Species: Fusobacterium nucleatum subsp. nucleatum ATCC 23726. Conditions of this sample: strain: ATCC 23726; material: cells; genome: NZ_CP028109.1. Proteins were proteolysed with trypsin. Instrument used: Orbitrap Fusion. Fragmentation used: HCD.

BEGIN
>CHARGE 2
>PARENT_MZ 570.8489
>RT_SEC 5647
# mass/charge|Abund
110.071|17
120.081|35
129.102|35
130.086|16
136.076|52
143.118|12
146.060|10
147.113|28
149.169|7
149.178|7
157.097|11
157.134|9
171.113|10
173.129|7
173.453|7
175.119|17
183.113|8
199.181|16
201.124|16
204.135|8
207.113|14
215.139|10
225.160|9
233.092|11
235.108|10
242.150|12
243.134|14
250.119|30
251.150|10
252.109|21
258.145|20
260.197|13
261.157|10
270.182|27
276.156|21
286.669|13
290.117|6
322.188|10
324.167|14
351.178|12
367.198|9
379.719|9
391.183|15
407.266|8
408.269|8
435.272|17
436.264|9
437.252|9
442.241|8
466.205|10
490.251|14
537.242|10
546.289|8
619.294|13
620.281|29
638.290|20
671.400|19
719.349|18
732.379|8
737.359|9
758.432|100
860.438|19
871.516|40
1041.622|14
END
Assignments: 110.071 imm. H, 120.081 imm. F, 129.102 a2, 157.097 b2, 175.119 y1, 270.182 b3, 322.188 y2, 324.167 SVH internal, 379.719 y6++, 435.272 y3, 436.264 y7++, 437.252 ISVH internal, 671.400 y5, 758.432 y6, 871.516 y7, 1041.622 y9
Possible sequences:
  VGLISVHLFR: confident, 99%
Modifications: none
Calculated mass: 1139.6815 Da
Precursor error: +1.5 ppm
Matched intensity: 37%
Backbone bonds with an ion: 8 of 9
Observed mass: 1139.683 Da